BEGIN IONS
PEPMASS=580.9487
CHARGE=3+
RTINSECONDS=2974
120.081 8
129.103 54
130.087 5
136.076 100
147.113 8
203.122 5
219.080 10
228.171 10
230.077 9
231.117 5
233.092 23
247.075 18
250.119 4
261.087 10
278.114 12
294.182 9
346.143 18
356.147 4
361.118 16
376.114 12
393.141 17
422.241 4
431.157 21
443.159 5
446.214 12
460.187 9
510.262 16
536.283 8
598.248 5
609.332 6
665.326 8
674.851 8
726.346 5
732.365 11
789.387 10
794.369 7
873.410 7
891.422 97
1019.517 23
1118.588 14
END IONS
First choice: YNDMVVKPEENGAFK
Probability: 0.99
Runners-up: nothing close
Modifications: none
Calculated mass: 1739.8189 Da
Precursor error: +3.1 ppm
Bonds covered: 13 of 14
From protein: Dipeptidase (PBR_2039, D8DWK5)
Taxon: Segatella baroniae
Neutral mass: 1739.824 Da
Residues whose order the peaks leave open: G12-A13
Peak identities: immonium Y at 136.076 | y8 at 891.422 | y1-H2O at 129.103 | y9 at 1019.517 | DM internal at 247.075 | DMV internal at 346.143 | b3 at 393.141 | y9^2 at 510.262 | NDM internal at 361.118 | y10 at 1118.588 | b3-NH3 at 376.114 | y8^2 at 446.214 | b2 at 278.114 | y13^2 at 732.365 | VK internal at 228.171 | y14^2 at 789.387 | DM-CO internal at 219.080 | b2-NH3 at 261.087 | y2 at 294.182 | NDMV internal at 460.187 | ND internal at 230.077 | y6 at 665.326 | immonium F at 120.081 | y12^2 at 674.851 | y5 at 536.283 | y1 at 147.113 | y8-H2O at 873.410 | y7 at 794.369 | y11^2 at 609.332 | y1-NH3 at 130.087 | PEENGA internal at 598.248 | MV internal at 231.117 | MV-CO internal at 203.122 | PEE internal at 356.147 | a2 at 250.119 | y4 at 422.241

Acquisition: The sample analysed here came from Segatella baroniae B14. Sample details: strain: B14; material: cells; medium: M2-B. The digest was prepared with trypsin. Precursors were fragmented using HCD; instrument: Q Exactive HF.